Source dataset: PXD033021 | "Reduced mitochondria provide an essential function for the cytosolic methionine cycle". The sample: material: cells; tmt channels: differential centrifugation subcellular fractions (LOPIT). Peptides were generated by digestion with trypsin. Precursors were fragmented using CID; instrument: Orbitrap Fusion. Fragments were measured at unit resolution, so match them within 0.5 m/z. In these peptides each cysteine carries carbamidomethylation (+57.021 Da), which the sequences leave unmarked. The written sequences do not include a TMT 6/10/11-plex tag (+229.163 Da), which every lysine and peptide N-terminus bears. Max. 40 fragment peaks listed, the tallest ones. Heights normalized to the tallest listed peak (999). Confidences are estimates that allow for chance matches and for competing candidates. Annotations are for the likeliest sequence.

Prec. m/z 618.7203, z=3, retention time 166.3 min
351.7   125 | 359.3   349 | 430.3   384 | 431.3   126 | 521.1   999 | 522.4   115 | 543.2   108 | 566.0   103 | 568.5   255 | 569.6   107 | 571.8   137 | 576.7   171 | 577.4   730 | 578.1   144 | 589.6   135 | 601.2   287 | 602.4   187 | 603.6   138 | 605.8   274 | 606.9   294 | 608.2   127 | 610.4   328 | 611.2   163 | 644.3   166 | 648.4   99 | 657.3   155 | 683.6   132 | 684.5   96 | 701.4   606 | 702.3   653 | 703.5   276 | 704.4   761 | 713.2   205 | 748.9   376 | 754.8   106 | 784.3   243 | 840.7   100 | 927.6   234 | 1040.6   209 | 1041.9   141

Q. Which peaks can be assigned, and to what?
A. {"359.3": "y3", "430.3": "y4", "543.2": "y5", "644.3": "y6", "701.4": "y7", "702.3": "b4", "1040.6": "b8", "521.1": "b8^2+", "605.8": "b10^2+", "713.2": "b12^2+", "748.9": "b13^2+", "784.3": "b14^2+", "840.7": "b15^2+", "927.6": "b7 or y9", "431.3": "y4 M+1", "703.5": "b4 M+1"}

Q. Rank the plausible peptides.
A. {"VM(ox)IIPGAIIGTIAALR": "secure, 99%"}

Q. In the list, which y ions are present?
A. y3, y4, y5, y6 and y7.

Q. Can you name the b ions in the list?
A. b4, b8, b10, b12, b13, b14 and b15.

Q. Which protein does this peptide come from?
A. NAD(P) transhydrogenase, mitochondrial (PAPYR_8461, B0F474), residues 87 to 102.